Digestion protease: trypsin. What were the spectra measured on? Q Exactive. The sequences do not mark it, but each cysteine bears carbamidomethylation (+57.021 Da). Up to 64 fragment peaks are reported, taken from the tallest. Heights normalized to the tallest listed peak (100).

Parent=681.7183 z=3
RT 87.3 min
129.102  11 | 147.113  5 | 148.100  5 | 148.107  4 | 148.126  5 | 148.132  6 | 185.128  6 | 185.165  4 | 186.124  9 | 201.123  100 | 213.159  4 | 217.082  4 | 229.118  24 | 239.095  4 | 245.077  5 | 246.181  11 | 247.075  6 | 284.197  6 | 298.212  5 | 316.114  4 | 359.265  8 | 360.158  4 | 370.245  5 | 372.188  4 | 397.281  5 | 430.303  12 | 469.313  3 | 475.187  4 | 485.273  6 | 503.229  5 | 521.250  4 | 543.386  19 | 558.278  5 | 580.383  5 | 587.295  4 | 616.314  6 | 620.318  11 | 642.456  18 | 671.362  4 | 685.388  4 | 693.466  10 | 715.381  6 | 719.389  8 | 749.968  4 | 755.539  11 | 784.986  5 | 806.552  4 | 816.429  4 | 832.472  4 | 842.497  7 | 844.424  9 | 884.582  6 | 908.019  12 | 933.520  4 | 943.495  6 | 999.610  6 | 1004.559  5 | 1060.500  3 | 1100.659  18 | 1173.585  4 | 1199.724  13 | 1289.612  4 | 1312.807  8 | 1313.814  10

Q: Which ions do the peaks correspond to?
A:
y1+ 147.11
y2+ 246.18
y3+ 359.27
y4+ 430.30
y5+ 543.39
y6+ 642.46
y7+ 755.54
y8+ 884.58
y9+ 999.61
y10+ 1100.66
y11+ 1199.72
y12+ 1312.81
y15++ 784.99
y16++ 842.50
y17++ 908.02
b2+ 229.12
b3+ 360.16
b4+ 475.19
b8+ 844.42
b9+ 943.50
y1-H2O+ 129.10
a2+ 201.12
a8+ 816.43
IA internal 185.13
LV-CO internal 185.17
GK internal 186.12
LV internal 213.16
TD internal 217.08
DE internal 245.08
MD internal 247.08
VIA internal 284.20
IAL internal 298.21
AGKL internal 370.25
DAGK internal 372.19
LVIA internal 397.28
y12+ M+1 1313.81

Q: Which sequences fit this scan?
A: DIMDAGKLVTDELVIALVK, probability 99%